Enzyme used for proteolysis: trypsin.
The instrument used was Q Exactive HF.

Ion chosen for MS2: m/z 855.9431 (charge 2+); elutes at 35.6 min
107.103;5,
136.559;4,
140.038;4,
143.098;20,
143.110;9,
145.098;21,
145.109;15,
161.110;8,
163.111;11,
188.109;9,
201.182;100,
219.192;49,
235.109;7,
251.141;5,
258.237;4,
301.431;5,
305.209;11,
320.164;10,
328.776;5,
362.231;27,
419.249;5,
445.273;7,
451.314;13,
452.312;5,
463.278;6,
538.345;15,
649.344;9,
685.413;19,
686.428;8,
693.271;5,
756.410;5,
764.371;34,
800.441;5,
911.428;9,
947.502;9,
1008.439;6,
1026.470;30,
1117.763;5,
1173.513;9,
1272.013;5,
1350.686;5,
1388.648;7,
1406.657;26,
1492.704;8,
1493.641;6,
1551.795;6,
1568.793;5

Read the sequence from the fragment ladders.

The precursor appears at m/z 855.9431 with charge 2+; its neutral mass is 1709.872 Da.

y fragments, read from the C-terminus, starting with one water and one proton (19.018):
y1 451.314: +432.296 = K(+304.21)
y2 538.345: +87.031 = S
y3 685.413: +147.068 = F
y4 800.441: +115.028 = D
y5 947.502: +147.061 = F
Interval from the last y ion to the full peptide (MH+): 763.38 = a gap that this step does not resolve

In the b series, reading runs from the N-terminus and begins at a proton (1.007):
b1 362.231: +361.224 = G with the terminal +304.21
b2 463.278: +101.047 = T
b ion 649.344: +186.066 = a mass that would fit W, or A + D, or E + G
b ion 764.371: +115.027 = D
b ion 911.428: +147.057 = F
b ion 1026.470: +115.042 = D
Interval from the last b ion to the full peptide (MH+ less H2O): 666.40 = a gap that this step does not resolve

Combined: (+304.21)-GT[186.066]DFDFSK(+304.21). These steps give only the mass of each gap.

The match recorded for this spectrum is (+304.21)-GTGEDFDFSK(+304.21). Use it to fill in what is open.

The gap of 186.066 is GE, calculated 186.064.
Its calculated mass is 1709.872 Da, and the precursor gives 1709.872.

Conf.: 99%
Peak assignments:
451.31,y1
538.35,y2
685.41,y3
800.44,y4
947.50,y5
362.23,b1
463.28,b2
649.34,b4
764.37,b5
911.43,b6
1026.47,b7
1173.51,b8
445.27,b2-H2O
1008.44,b7-H2O
305.21,whole tag